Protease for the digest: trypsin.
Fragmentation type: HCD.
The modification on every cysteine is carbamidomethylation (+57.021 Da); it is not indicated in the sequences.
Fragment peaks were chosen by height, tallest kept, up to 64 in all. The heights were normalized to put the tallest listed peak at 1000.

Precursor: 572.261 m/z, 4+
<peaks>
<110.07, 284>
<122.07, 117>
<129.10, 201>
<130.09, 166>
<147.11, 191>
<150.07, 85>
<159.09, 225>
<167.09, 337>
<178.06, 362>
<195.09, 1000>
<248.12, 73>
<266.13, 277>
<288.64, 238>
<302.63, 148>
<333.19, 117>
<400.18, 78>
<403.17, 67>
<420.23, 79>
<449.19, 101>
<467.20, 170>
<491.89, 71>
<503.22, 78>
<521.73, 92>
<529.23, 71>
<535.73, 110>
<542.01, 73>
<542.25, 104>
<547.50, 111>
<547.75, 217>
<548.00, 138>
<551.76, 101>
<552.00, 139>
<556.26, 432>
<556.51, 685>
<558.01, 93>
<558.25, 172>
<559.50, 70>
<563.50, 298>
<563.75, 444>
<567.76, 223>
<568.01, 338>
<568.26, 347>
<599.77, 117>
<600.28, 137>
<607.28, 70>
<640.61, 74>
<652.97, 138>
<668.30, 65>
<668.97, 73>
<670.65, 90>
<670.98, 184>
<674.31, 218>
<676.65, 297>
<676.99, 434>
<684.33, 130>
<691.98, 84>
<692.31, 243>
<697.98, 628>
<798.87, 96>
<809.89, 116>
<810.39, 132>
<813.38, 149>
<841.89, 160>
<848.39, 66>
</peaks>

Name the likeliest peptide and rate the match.
GHAGGSHSNQHQM[Oxidation]KEYTSWK
Conf.: 0.99
Next best: none in contention

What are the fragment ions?
H immonium	110.07
y1-H2O	129.10
y1-NH3	130.09
y1	147.11
W immonium	159.09
a2	167.09
b2	195.09
b3-H2O	248.12
b3	266.13
b7++	302.63
y2	333.19
b12+++	400.18
b9++	403.17
y3	420.23
b13+++	449.19
b6	467.20
b14+++	491.89
b11++	535.73
prec-CH4SO++++	556.26
prec-CH4SO++++ 13C	556.51
y19++++	558.01
y19++++ 13C	558.25
prec-H2O++++	567.76
prec-NH3++++	568.01
prec-NH3++++ 13C	568.26
y9-NH3++	600.28
y14+++	607.28
y17+++	674.31
y5	684.33
y18+++	697.98
y13-CH4SO++	809.89
y13-CH4SO++ 13C	810.39
y6	813.38
y13++	841.89